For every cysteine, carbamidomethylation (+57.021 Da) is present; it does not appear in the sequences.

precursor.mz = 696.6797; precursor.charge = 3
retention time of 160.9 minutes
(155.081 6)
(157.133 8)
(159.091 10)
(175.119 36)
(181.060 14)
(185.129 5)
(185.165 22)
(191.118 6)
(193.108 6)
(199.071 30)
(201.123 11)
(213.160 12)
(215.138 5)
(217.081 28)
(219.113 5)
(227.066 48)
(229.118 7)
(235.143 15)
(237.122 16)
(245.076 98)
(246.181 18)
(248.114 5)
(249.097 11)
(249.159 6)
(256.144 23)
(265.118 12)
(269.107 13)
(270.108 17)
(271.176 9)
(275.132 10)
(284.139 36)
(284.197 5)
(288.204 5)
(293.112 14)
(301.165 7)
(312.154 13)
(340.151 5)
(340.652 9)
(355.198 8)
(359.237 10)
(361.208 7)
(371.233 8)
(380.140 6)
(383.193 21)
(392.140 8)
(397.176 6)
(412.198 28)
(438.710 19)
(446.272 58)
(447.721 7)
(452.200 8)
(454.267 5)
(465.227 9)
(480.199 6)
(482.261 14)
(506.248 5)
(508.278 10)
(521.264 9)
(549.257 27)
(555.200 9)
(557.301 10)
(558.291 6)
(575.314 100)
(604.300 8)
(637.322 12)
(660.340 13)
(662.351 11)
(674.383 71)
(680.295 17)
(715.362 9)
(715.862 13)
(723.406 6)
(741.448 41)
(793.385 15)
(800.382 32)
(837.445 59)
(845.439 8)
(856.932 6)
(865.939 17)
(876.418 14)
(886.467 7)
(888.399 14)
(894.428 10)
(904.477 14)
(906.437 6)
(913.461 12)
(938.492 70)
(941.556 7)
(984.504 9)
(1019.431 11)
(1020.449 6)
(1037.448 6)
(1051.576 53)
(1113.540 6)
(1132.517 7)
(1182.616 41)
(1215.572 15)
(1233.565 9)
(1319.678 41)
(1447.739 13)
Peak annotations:
y1 +R	175.119
y2 +I	288.204
y3 +A	359.237
y4 +S	446.272
y5 +E	575.314
y6 +V	674.383
y7 +Y	837.445
y8 +T	938.492
y9 +L	1051.576
y10 +M	1182.616
y11 +H	1319.678
y11^2	660.340
y12 +Q	1447.739
y14^2 +PW	865.939
b2 +ED	245.076
b8	1037.448
y2-17	271.176
y5-18	557.301
y5-17	558.291
y12-18^2	715.362
y12-17^2	715.862
y14-18^2	856.932
b2-18	227.066
b3-18	340.151
b7-18	888.399
b8-18	1019.431
b9-18	1132.517
b10-18	1233.565
a2	217.081
internal AI-28	157.133
internal AI	185.129
internal DL-28	201.123
internal LT	215.138
internal DL	229.118
internal TY-28	237.122
internal PW-28	256.144
internal TY	265.118
internal HM	269.107
internal PW	284.139
internal PWQ	412.198
internal WQH	452.200
internal PWQH	549.257
internal PWQHM	680.295
internal PWQHML	793.385
imm W	159.091
Best candidate: EDLPWQHMLTYVESAIR - 0.99
Elemental formula: C94H142N24O28S
Theoretical neutral mass: 2087.0146 Da
Precursor error: +1.3 ppm
Explained intensity: 64%
Protein's organism: Cupriavidus metallidurans
Measured neutral mass: 2087.017 Da
Order not shown by the fragments: E1-D2, P4-W5

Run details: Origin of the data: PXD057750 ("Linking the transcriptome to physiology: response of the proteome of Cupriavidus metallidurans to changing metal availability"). The sample was obtained from Cupriavidus metallidurans CH34. The sample: medium: Tris-buffered mineral salt medium with sodium gluconate. Protease for the digest: trypsin. Instrument and fragmentation method: Orbitrap Exploris 480, HCD.